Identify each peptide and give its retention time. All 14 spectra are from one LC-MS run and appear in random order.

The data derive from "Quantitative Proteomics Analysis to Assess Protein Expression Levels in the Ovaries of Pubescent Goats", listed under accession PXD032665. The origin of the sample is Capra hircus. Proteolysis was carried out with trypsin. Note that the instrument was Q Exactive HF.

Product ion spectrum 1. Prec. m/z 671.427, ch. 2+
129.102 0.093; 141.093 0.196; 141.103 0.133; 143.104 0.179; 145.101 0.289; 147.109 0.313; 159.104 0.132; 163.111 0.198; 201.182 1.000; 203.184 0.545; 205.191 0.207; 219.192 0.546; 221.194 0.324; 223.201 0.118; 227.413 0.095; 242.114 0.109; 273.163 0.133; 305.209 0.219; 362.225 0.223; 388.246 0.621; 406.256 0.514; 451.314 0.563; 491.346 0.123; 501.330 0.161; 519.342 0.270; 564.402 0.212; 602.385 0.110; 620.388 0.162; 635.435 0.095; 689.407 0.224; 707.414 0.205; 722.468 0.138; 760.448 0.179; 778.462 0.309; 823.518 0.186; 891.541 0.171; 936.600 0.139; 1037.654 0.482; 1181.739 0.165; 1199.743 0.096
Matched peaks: {"451.31": "y1", "564.40": "y2", "635.44": "y3", "722.47": "y4", "823.52": "y5", "936.60": "y6", "406.26": "b1", "519.34": "b2", "620.39": "b3", "707.41": "b4", "778.46": "b5", "891.54": "b6", "501.33": "b2-H2O", "602.39": "b3-H2O", "689.41": "b4-H2O", "760.45": "b5-H2O", "491.35": "a2", "305.21": "tag ion"}
Suggested sequence: (itraq8)-TITSALK(itraq8)
ID confidence: 0.95
Retention time: 34.7 min

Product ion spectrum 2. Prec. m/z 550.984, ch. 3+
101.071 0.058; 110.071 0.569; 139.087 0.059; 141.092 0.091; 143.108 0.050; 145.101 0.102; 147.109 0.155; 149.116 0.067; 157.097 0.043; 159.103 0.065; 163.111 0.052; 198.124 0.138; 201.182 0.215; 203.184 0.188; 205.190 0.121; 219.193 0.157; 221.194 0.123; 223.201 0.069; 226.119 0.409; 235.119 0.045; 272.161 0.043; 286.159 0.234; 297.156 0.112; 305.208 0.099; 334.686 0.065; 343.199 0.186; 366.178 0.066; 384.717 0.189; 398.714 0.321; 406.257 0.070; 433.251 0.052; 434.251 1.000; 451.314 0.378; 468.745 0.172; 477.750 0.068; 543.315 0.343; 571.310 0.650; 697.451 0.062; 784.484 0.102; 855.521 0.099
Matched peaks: {"451.31": "y1", "697.45": "y3", "784.48": "y4", "855.52": "y5", "434.25": "b1", "571.31": "b2", "286.16": "b2 2+", "334.69": "b3 2+", "398.71": "b4 2+", "477.75": "b6 2+", "468.75": "b6-H2O 2+", "406.26": "a1", "543.32": "a2", "198.12": "PQ-CO internal", "226.12": "PQ internal", "235.12": "HP internal", "297.16": "PQA internal", "101.07": "imm(Q)", "110.07": "imm(H)", "305.21": "tag ion"}
Suggested sequence: (itraq8)-EHPQASFVK(itraq8)
ID confidence: 0.99
Retention time: 27.3 min

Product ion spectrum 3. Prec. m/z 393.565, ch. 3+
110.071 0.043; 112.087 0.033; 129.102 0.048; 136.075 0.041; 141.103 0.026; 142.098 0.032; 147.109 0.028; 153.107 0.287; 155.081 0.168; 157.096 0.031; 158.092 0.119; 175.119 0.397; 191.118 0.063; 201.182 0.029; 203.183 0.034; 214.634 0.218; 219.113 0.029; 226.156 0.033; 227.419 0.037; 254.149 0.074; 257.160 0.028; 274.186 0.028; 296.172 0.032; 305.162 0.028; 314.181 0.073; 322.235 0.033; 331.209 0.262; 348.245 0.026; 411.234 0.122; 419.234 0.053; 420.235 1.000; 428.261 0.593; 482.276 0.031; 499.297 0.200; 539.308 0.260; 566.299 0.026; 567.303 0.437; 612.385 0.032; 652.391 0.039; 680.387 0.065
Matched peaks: {"175.12": "y1", "274.19": "y2", "331.21": "y3", "428.26": "y4", "214.63": "y4 2+", "499.30": "y5", "612.39": "y6", "420.24": "b1", "567.30": "b2", "680.39": "b3", "158.09": "y1-NH3", "257.16": "y2-NH3", "314.18": "y3-NH3", "411.23": "y4-NH3", "482.28": "y5-NH3", "539.31": "a2", "652.39": "a3", "129.10": "GV-CO internal", "155.08": "PG internal", "157.10": "GV internal", "254.15": "PGV internal", "112.09": "imm(R-NH3)"}
Suggested sequence: (itraq8)-DFLAPGVR
ID confidence: 0.99
Retention time: 38.4 min

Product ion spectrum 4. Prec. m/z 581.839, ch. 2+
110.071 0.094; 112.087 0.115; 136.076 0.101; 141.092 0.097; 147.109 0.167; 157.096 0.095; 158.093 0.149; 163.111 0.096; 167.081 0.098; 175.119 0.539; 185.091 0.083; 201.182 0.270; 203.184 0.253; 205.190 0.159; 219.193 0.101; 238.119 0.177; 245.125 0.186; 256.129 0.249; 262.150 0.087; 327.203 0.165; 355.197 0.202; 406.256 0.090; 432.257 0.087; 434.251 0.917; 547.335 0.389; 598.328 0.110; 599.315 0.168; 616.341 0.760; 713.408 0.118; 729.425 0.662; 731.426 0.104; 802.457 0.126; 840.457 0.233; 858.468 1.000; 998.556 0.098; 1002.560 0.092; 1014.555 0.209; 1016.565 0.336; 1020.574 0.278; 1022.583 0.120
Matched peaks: {"175.12": "y1", "262.15": "y2", "432.26": "y4", "616.34": "y6", "729.43": "y7", "434.25": "b1", "547.34": "b2", "731.43": "b4", "802.46": "b5", "158.09": "y1-NH3", "245.13": "y2-NH3", "598.33": "y6-H2O", "599.32": "y6-NH3", "713.41": "b4-H2O", "406.26": "a1", "157.10": "PS-CO internal", "167.08": "PS-H2O internal", "185.09": "PS internal", "238.12": "PSA-H2O internal", "256.13": "PSA internal", "355.20": "PSAV internal", "112.09": "imm(R-NH3)"}
Suggested sequence: (itraq8)-ELPSAVSR
ID confidence: 0.99
Retention time: 30.1 min

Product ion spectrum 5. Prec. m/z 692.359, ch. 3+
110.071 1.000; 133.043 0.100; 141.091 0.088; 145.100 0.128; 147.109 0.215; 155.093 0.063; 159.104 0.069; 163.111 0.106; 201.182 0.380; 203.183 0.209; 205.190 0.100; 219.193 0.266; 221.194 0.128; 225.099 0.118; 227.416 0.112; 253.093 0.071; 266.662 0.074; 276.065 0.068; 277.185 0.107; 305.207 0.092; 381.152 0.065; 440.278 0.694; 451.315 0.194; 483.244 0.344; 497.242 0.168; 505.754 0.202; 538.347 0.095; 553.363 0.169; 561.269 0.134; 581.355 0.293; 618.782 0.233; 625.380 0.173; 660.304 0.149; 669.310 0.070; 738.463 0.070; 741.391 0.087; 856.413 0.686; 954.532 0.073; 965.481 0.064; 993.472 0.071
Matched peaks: {"451.32": "y1", "538.35": "y2", "625.38": "y3", "738.46": "y4", "954.53": "y6", "581.36": "b2", "741.39": "b3", "856.41": "b4", "993.47": "b5", "497.24": "b5 2+", "561.27": "b6 2+", "618.78": "b7 2+", "669.31": "b8 2+", "660.30": "b8-H2O 2+", "440.28": "a1", "553.36": "a2", "965.48": "a5", "225.10": "DH-CO internal", "253.09": "DH internal", "276.07": "C(cam)D internal", "381.15": "DHQ internal", "110.07": "imm(H)", "133.04": "imm(C(cam))"}
Suggested sequence: (itraq8)-YIC(cam)DHQDTLSSK(itraq8)
ID confidence: 0.99
Retention time: 38.3 min

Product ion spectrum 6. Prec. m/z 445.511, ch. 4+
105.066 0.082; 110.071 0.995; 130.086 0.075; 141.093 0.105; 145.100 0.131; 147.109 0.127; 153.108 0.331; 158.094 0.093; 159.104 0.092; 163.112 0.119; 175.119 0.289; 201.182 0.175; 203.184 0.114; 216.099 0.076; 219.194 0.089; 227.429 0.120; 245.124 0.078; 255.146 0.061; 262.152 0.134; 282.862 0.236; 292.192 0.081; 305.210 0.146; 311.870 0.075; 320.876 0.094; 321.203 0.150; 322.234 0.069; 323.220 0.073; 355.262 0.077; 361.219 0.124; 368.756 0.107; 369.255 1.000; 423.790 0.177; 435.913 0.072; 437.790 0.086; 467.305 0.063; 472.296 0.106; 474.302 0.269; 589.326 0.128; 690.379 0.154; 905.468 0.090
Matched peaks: {"175.12": "y1", "262.15": "y2", "361.22": "y3", "474.30": "y4", "589.33": "y5", "690.38": "y6", "905.47": "y8", "369.26": "b1 2+", "437.79": "b2 2+", "292.19": "b2 3+", "321.20": "b3 3+", "435.91": "b6 3+", "158.09": "y1-NH3", "245.12": "y2-NH3", "472.30": "b3-H2O 2+", "216.10": "SQ internal", "110.07": "imm(H)", "305.21": "tag ion"}
Suggested sequence: (itraq8)-K(itraq8)HSQTDLVSR
ID confidence: 0.99
Retention time: 20.7 min

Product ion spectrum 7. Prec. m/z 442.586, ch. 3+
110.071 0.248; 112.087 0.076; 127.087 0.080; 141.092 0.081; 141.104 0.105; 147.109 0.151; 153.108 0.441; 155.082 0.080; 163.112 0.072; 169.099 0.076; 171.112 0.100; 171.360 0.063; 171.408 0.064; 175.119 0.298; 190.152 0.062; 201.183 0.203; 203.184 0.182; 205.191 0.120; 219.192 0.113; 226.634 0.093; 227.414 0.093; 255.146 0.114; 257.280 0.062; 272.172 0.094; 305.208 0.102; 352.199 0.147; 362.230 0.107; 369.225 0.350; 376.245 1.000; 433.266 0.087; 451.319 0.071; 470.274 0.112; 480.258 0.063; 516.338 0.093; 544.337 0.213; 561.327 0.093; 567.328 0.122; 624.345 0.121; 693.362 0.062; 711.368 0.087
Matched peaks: {"175.12": "y1", "272.17": "y2", "369.23": "y3", "470.27": "y4", "567.33": "y5", "624.35": "y6", "711.37": "y7", "376.25": "b1", "544.34": "b3", "255.15": "y2-NH3", "352.20": "y3-NH3", "226.63": "y4-H2O 2+", "693.36": "y7-H2O", "516.34": "a3", "127.09": "GP-CO internal", "141.10": "PA-CO internal", "155.08": "GP internal", "169.10": "PA internal", "112.09": "imm(R-NH3)"}
Suggested sequence: (itraq8)-APAASGPTPPR
ID confidence: 0.99
Retention time: 24.2 min

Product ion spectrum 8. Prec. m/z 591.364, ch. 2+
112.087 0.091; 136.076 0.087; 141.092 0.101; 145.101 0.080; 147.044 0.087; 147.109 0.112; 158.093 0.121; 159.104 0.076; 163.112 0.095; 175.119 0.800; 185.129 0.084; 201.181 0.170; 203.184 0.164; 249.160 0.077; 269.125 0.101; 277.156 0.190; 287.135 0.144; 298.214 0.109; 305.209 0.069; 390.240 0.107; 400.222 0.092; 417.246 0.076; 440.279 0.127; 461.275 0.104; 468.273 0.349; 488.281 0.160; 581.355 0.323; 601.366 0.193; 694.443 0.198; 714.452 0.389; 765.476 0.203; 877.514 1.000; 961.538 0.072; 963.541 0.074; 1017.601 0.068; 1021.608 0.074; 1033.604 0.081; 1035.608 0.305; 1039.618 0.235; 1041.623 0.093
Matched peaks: {"175.12": "y1", "417.25": "y3", "488.28": "y4", "601.37": "y5", "714.45": "y6", "468.27": "b1", "581.36": "b2", "694.44": "b3", "765.48": "b4", "158.09": "y1-NH3", "287.14": "y2-NH3", "400.22": "y3-NH3", "440.28": "a1", "185.13": "LA internal", "298.21": "LLA internal", "112.09": "imm(R-NH3)", "136.08": "imm(Y)"}
Suggested sequence: (itraq8)-YLLALER
ID confidence: 0.98
Retention time: 47.3 min

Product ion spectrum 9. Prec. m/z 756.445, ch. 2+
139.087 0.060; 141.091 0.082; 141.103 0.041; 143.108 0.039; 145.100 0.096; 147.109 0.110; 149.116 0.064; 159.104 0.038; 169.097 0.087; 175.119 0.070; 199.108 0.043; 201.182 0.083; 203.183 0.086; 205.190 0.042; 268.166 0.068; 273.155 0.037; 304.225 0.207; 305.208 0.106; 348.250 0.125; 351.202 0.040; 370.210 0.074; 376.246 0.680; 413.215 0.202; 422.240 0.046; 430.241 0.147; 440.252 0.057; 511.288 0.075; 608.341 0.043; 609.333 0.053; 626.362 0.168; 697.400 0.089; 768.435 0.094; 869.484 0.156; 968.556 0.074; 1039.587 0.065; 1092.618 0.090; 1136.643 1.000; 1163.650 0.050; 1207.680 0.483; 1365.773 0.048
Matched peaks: {"175.12": "y1", "430.24": "y4", "626.36": "y6", "697.40": "y7", "768.44": "y8", "869.48": "y9", "968.56": "y10", "1039.59": "y11", "1136.64": "y12", "376.25": "b1", "413.22": "y4-NH3", "609.33": "y6-NH3", "141.10": "PA-CO internal", "169.10": "PA internal", "199.11": "PT internal", "268.17": "PAV internal", "440.25": "PAVTA internal", "511.29": "PAVTAA internal"}
Suggested sequence: (itraq8)-APAVTAAPVPTGR
ID confidence: 0.99
Retention time: 32.8 min

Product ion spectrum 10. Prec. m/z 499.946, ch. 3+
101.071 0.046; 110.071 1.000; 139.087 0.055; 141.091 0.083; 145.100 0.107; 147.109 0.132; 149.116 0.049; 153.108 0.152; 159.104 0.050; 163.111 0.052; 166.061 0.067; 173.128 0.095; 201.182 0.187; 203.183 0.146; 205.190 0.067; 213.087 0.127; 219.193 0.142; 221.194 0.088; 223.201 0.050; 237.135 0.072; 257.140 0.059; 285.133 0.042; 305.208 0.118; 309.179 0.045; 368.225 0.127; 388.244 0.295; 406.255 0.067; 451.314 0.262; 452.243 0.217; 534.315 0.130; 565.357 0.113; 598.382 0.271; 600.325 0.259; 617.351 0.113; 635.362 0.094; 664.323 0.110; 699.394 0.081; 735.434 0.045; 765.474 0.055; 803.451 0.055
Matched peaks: {"451.31": "y1", "598.38": "y2", "735.43": "y3", "368.23": "y3 2+", "452.24": "b1", "664.32": "b3", "600.33": "b3-CH4SO", "699.39": "b4-CH4SO", "110.07": "imm(H)", "305.21": "tag ion"}
Suggested sequence: (itraq8)-M(ox)PDVHFK(itraq8)
ID confidence: 0.98
Retention time: 29.4 min

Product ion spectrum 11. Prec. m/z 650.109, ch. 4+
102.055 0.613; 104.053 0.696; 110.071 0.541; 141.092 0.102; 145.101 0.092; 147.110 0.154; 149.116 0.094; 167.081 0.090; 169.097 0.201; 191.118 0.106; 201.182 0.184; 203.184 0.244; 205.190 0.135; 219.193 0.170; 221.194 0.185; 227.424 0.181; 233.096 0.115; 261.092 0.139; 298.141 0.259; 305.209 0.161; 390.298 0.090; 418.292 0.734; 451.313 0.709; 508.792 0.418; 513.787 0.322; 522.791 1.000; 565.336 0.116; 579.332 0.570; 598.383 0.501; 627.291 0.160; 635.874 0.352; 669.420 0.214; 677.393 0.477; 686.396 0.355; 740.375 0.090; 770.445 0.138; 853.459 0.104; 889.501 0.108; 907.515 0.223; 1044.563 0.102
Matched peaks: {"451.31": "y1", "598.38": "y2", "669.42": "y3", "418.29": "b1", "907.52": "b6", "1044.56": "b7", "522.79": "b7 2+", "579.33": "b8 2+", "635.87": "b9 2+", "686.40": "b10 2+", "770.45": "b12 2+", "889.50": "b6-H2O", "513.79": "b7-H2O 2+", "677.39": "b10-H2O 2+", "390.30": "a1", "169.10": "PA internal", "298.14": "PAE internal", "102.06": "imm(E)", "104.05": "imm(M)", "110.07": "imm(H)", "305.21": "tag ion"}
Suggested sequence: (itraq8)-LPTFGSHILTPAEMEAFK(itraq8)
ID confidence: 0.99
Retention time: 54.0 min

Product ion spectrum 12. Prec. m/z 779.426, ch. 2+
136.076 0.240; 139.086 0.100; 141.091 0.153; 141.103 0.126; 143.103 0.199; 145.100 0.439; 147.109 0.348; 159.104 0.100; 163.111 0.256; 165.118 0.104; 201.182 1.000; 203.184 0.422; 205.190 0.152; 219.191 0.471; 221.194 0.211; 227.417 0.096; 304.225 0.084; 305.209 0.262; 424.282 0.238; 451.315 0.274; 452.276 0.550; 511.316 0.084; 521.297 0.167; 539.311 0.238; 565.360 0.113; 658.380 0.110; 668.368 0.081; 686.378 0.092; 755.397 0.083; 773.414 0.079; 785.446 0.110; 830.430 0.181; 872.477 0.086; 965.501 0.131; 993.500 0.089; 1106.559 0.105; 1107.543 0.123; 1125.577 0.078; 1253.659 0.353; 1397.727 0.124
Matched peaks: {"451.32": "y1", "565.36": "y2", "785.45": "y4", "872.48": "y5", "1106.56": "y7", "452.28": "b1", "539.31": "b2", "686.38": "b3", "773.41": "b4", "830.43": "b5", "993.50": "b6", "1107.54": "b7", "521.30": "b2-H2O", "668.37": "b3-H2O", "755.40": "b4-H2O", "424.28": "a1", "511.32": "a2", "658.38": "a3", "965.50": "a6", "136.08": "imm(Y)"}
Suggested sequence: (itraq8)-FSFSGYNK(itraq8)
ID confidence: 0.99
Retention time: 39.7 min

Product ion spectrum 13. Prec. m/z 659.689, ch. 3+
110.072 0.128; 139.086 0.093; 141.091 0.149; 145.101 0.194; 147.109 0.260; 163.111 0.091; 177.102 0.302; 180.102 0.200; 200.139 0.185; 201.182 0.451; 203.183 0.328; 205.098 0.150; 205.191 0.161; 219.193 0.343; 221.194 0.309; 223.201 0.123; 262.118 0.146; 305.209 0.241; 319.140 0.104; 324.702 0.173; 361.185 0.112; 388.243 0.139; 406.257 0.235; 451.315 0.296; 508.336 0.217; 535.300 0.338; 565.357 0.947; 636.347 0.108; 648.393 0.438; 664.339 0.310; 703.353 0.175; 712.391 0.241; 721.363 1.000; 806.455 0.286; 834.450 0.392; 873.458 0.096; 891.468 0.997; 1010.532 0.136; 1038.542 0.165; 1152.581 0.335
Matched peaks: {"451.32": "y1", "508.34": "y2", "565.36": "y3", "712.39": "y4", "406.26": "b1", "535.30": "b2", "664.34": "b3", "721.36": "b4", "834.45": "b5", "891.47": "b6", "1038.54": "b7", "1152.58": "b8", "648.39": "y4-CH4SO", "703.35": "b4-H2O", "873.46": "b6-H2O", "636.35": "a3", "806.46": "a5", "262.12": "FN internal", "319.14": "GFN internal", "305.21": "tag ion"}
Suggested sequence: (itraq8)-TEEGLGFNIM(ox)GGK(itraq8)
ID confidence: 0.99
Retention time: 40.8 min

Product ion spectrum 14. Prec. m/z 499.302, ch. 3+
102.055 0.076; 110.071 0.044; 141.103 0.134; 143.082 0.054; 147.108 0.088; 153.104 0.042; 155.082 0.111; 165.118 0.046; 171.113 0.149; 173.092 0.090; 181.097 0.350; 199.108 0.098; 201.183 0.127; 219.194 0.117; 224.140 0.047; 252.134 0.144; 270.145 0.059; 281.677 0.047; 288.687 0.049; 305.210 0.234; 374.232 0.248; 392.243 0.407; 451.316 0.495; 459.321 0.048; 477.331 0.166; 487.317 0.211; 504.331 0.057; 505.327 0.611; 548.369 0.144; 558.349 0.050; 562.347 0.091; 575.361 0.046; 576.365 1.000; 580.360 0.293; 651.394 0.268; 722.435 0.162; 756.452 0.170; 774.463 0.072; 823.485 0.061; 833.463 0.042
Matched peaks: {"451.32": "y1", "580.36": "y2", "651.39": "y3", "722.44": "y4", "823.49": "y5", "392.24": "b1", "505.33": "b2", "576.37": "b3", "774.46": "b5", "562.35": "y2-H2O", "281.68": "y2-H2O 2+", "487.32": "b2-H2O", "558.35": "b3-H2O", "756.45": "b5-H2O", "477.33": "a2", "548.37": "a3", "143.08": "AA internal", "155.08": "TA-H2O internal", "171.11": "PT-CO internal", "173.09": "TA internal", "181.10": "PT-H2O internal", "199.11": "PT internal", "252.13": "APT-H2O internal", "270.15": "APT internal", "102.06": "imm(E)", "305.21": "tag ion"}
Suggested sequence: (itraq8)-SLAPTAAEK(itraq8)
ID confidence: 0.99
Retention time: 27.8 min